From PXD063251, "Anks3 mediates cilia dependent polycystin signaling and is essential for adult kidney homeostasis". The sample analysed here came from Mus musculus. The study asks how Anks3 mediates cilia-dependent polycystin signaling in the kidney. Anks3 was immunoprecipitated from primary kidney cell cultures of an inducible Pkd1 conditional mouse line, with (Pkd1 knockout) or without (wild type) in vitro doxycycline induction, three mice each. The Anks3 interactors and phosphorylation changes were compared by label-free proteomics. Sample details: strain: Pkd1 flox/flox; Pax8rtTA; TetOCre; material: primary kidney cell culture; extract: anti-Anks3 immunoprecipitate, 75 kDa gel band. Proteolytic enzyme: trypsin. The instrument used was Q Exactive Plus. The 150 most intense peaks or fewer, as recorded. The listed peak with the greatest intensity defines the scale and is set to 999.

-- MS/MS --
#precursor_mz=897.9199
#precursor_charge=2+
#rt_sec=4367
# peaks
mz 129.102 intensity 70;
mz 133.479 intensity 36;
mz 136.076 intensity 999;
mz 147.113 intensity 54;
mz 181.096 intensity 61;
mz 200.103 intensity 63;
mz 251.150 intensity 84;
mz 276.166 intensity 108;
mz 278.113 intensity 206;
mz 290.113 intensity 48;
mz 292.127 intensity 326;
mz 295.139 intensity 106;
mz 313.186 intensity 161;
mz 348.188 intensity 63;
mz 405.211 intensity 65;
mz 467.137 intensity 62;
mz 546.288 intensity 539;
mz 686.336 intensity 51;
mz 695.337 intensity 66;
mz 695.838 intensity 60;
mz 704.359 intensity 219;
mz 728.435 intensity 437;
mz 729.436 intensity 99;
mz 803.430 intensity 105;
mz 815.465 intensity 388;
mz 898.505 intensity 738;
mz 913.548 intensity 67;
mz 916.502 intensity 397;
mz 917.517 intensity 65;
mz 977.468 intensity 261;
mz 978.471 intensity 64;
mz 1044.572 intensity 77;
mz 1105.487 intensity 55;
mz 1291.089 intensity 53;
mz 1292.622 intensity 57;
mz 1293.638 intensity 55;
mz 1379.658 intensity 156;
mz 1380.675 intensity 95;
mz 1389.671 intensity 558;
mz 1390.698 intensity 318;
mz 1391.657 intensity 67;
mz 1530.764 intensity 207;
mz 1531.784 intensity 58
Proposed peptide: GGYQPSDLC(+71.04)VSAPTGSGK
Confidence: 0.90
Modifications: propionamide on C9
Chemical formula: C75H119N21O28S
Monoisotopic mass: 1793.8254 Da
Mass error: -0.1 ppm
Bond coverage: 9 of 17
Species: Mus musculus
Residues whose order the peaks leave open: G1-Y3, S6-L8, S11-A12, P13-T14, G15-G17
Fragment ions: 129.102 [y1-H2O]; 136.076 [immonium Y]; 147.113 [y1]; 278.113 [b3]; 292.127 [int. YQ]; 348.188 [y4]; 546.288 [y6]; 695.337 [y14 2+]; 695.838 [y14 2+ iso1]; 704.359 [y8]; 803.430 [y9]; 977.468 [y10]; 978.471 [y10 iso1]; 1292.622 [y13]; 1389.671 [y14]